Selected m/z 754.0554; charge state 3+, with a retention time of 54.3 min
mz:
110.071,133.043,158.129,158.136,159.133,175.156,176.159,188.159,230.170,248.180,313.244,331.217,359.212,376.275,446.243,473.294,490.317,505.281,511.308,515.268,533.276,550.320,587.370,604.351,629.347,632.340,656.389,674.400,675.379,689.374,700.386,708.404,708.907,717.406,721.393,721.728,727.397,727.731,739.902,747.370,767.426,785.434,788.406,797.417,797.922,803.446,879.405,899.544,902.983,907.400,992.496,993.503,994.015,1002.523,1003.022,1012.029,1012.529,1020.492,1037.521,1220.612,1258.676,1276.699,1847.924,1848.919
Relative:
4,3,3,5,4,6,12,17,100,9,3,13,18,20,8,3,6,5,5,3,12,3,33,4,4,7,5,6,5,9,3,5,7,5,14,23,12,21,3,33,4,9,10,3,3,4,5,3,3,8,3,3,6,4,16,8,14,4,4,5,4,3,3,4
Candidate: [TMT6plex]-ESSVDC[Carbamidomethyl]LK[TMT6plex]ES[Phospho]PNK[TMT6plex] [99%]
Formula: C84[13C]12H162N20[15N]3O34PS
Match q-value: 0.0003
From protein: Unconventional myosin-IXa (MYO9A, B2RTY4)
Location: 1221-1233
Organism: Homo sapiens
Observed mass: 2259.144 Da
Identified fragments:
imm(C(cam)) 133.043
tag ion 230.170
a1 331.217
b1 359.212
y1 376.275
b2 446.243
y2-NH3 473.294
y2 490.317
a3 505.281
b3-H2O 515.268
b3 533.276
y3 587.370
a4 604.351
b4 632.340
y4-H3PO4 656.389
b8++ 689.374
y8-H3PO4++ 708.404
y8-H3PO4++ isotope 708.907
prec-H3PO4+++ 721.393
prec-H3PO4+++ isotope 721.728
b5 747.370
y5-H3PO4 785.434
b10-H3PO4++ 788.406
a6 879.405
b6 907.400
b7 1020.492

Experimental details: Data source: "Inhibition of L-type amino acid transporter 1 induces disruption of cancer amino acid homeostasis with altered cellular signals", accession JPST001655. The sample was prepared from Homo sapiens. Sample details: material: biliary tract cancer cells; strain: KKU-100; time: 30 min; extract: Fe(III)-IMAC phosphopeptide enrichment. Proteolysis was carried out with trypsin. What were the spectra measured on? Q Exactive.